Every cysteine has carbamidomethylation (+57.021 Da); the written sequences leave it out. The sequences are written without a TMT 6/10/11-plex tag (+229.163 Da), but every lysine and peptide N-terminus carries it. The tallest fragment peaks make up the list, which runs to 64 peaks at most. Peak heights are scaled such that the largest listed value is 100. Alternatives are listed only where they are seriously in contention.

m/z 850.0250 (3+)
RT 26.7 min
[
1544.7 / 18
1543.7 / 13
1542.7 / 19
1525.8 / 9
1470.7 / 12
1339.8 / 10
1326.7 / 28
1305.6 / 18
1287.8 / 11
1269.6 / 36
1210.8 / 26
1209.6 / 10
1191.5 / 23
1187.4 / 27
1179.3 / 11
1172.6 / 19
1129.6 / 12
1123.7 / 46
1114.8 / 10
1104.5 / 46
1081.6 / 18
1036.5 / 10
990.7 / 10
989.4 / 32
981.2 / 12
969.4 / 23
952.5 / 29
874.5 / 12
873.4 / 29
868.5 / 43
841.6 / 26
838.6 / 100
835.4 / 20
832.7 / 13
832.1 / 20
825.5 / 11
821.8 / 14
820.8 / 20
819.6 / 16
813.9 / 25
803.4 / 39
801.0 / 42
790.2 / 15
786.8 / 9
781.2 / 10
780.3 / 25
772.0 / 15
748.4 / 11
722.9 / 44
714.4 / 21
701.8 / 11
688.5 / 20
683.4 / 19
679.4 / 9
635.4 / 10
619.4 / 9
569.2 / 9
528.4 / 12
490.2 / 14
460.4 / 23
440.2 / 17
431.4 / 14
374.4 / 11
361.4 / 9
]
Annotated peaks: b18++ = 1123.7, b8 = 1104.5, y12++ = 722.9, y7 = 868.5, b5 = 803.4, b7 = 989.4, y15++ = 873.4, y8-NH3 = 952.5, b19++ = 1187.4, y13++ = 780.3, b2 = 460.4, b9 = 1191.5, y8 = 969.4, b13-H2O++ = 832.1, b4 = 688.5, y5 = 683.4, b10 = 1305.6, y3 = 440.2, y9 = 1129.6, b16++ = 990.7, y4 = 569.2, y11++ = 679.4
Candidate: TEPMDADDSNNCTGQNEHQR
P(correct): 0.99
Alternatives: none
Formula: C95[13C]4H155N32[15N]O42S2 | Calculated monoisotopic mass: 2547.0553 Da | Error: -0.8 ppm | Intensity explained: 43% | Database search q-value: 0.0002 | Source protein: Mediator of RNA polymerase II transcription subunit 7 (MED7, O43513) | Taxon: Homo sapiens | Residues the ladder does not order: T1-E2, P3-M4, A6-D7, G14-Q15

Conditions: The material is from Homo sapiens. Proteolysis was carried out with trypsin. Acquisition: CID on Orbitrap Fusion Lumos. MS2 resolution: low (0.5 m/z tolerance).